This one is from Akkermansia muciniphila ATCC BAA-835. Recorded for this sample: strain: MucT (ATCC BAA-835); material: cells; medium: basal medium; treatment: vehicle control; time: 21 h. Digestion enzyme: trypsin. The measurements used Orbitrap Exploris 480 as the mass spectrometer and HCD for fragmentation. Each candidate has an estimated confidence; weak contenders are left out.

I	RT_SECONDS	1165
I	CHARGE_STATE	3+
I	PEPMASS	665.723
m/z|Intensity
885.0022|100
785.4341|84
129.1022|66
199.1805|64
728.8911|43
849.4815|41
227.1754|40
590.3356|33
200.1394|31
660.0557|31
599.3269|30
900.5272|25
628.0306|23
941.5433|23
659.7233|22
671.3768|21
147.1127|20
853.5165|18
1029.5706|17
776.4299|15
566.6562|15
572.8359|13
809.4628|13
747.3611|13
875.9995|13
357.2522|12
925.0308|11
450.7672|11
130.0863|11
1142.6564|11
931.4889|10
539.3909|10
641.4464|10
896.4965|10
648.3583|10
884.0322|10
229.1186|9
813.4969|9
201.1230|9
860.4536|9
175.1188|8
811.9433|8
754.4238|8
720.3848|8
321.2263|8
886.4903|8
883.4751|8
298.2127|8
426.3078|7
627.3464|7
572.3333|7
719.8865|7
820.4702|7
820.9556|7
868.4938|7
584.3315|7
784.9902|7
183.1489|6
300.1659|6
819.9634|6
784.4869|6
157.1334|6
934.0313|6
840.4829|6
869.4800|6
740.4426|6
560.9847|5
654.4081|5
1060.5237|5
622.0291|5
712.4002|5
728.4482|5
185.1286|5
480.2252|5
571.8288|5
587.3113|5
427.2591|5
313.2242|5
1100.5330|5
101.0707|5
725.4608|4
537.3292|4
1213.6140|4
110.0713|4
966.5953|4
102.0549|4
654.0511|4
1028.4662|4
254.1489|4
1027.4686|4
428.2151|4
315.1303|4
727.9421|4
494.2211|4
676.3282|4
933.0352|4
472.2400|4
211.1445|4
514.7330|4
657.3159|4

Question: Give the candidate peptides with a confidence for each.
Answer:
1. LLAKIDAQLESGDRKPIK (very high)

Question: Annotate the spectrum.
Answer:
101.0707	immonium Q
102.0549	immonium E
129.1022	y1-H2O
130.0863	y1-NH3
147.1127	y1
157.1334	int. LA-CO
183.1489	int. PI-CO
185.1286	int. LA
199.1805	a2
200.1394	int. AK
201.1230	int. ID-CO
211.1445	int. PI
227.1754	b2
229.1186	int. ID
298.2127	b3
313.2242	int. LAK
315.1303	int. DAQ
321.2263	y5(2+)
357.2522	y3
426.3078	b4
427.2591	b8(2+)
428.2151	int. IDAQ
450.7672	y8(2+)
539.3909	b5
566.6562	y15(3+)
571.8288	y10(2+)
590.3356	y16(3+)
627.3464	y11-NH3(2+)
628.0306	y17(3+)
641.4464	y5
659.7233	precursor-H2O(3+)
660.0557	precursor-NH3(3+)
671.3768	y12(2+)
719.8865	y13-H2O(2+)
720.3848	y13-NH3(2+)
725.4608	b7
728.8911	y13(2+)
776.4299	y14-H2O(2+)
785.4341	y14(2+)
813.4969	y7
819.9634	b15(2+)
820.4702	b15(2+) isotope
840.4829	y15-H2O(2+)
849.4815	y15(2+)
853.5165	b8
868.4938	b16(2+)
875.9995	y16-H2O(2+)
885.0022	y16(2+)
900.5272	y8
925.0308	b17(2+)
933.0352	y17-NH3(2+)
941.5433	y17(2+)
966.5953	b9
1029.5706	y9
1142.6564	y10
Likely interfering peptide: ASLEAIAEDREK [z=2] - b5 472.2400, y5 676.3282, y6 747.3611, y7 860.4536, y8 931.4889, y9 1060.5237